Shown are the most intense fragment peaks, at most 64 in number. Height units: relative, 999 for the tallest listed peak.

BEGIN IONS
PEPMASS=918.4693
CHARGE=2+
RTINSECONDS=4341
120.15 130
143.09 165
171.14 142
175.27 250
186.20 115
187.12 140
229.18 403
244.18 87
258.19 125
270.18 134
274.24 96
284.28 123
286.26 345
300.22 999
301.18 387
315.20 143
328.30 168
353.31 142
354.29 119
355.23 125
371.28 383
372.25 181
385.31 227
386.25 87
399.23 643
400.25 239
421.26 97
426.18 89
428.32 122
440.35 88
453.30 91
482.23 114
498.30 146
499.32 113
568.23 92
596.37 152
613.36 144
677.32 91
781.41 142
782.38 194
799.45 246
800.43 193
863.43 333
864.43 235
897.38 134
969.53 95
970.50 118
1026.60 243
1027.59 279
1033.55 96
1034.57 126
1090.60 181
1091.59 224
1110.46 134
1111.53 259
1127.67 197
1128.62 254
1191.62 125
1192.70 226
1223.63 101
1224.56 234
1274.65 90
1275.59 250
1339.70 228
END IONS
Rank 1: LDAVVFTGGIGENAAM(+15.99)VR [0.99]
Molecular formula: C79H130N22O26S | Calculated mass: 1834.9247 Da | Mass error: -0.4 ppm | Bond coverage: 12 of 17
Marked peaks: 175.27 y1+, 274.24 y2+, 421.26 y3+, 677.32 y6+, 863.43 y8+, 1033.55 y10+, 1090.60 y11+, 1191.62 y12+, 596.37 y12++, 229.18 b2+, 300.22 b3+, 399.23 b4+, 498.30 b5+, 371.28 a4+, 120.15 imm F, 400.25 b4+ isotope, 864.43 y8+ isotope

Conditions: organism=Salmonella phage SPN3US. The sample: material: cells; medium: M9CA medium with glucose. The sample was digested using trypsin. Analysis was carried out on Orbitrap Fusion Lumos. Fragment masses are of low resolution, good to about 0.5 m/z.